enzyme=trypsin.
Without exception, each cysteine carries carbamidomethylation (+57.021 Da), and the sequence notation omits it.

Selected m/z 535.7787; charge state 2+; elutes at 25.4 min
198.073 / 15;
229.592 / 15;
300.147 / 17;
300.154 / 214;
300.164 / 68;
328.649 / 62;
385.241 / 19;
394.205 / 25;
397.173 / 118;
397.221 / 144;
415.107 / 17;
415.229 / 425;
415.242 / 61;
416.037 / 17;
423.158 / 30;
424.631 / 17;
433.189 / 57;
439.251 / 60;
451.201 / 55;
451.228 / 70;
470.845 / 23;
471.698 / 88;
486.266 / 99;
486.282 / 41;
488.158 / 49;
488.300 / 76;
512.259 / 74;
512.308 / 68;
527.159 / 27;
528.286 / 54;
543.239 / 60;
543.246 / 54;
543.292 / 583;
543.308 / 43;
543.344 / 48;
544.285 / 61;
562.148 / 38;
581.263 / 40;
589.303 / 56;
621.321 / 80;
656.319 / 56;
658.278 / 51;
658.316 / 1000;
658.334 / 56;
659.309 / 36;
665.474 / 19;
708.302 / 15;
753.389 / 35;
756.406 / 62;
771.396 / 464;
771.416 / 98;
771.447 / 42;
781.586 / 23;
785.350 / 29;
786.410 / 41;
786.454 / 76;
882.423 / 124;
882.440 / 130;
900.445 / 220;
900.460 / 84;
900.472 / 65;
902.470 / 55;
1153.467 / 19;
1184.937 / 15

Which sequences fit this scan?
GLELDGAPGGGK
Est. probability: 99%

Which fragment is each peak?
415.23 = y5, 486.27 = y6, 543.29 = y7, 658.32 = y8, 771.40 = y9, 900.45 = y10, 300.15 = b3, 656.32 = b7, 753.39 = b8, 300.16 = y4-18, 882.42 = y10-18

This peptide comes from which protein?
Protein RCC2 (RCC2, Q9P258), residues 56 to 67.